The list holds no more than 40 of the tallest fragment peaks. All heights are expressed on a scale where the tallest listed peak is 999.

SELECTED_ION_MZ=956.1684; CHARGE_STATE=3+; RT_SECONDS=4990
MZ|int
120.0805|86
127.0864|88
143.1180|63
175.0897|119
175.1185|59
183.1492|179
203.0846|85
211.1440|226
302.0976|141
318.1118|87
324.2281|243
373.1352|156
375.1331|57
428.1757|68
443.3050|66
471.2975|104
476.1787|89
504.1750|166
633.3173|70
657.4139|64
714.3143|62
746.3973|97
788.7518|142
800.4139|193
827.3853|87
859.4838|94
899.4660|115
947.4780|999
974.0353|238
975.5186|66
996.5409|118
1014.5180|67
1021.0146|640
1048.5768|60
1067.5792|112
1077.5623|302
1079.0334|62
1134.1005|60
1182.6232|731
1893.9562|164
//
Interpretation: GISIC[+57.0215]EFLPPHLVIYLDVPAEEVQK (prob. 0.60) / anything else (prob. 0.40)
Precursor neutral mass: 2865.483 Da
Fragment ions: 120.0805 = F immonium, 143.1180 = a2, 657.4139 = int PPHLVI, 800.4139 = y7, 899.4660 = y8, 974.0353 = y17++, 975.5186 = b17-H2O++, 1014.5180 = y9, 1182.6232 = b21++

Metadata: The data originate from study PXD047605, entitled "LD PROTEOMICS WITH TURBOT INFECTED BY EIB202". Sample from Scophthalmus maximus. Liver homogenised in sucrose buffer, lipid droplets purified by ultracentrifugation and washing, proteins extracted; 4D label-free LC-MS/MS on Q Exactive HF. Sample conditions: material: liver lipid droplets; time: 48 hours post-injection; treatment: PBS injection (control). The protease used was trypsin. Acquisition: HCD on Q Exactive HF.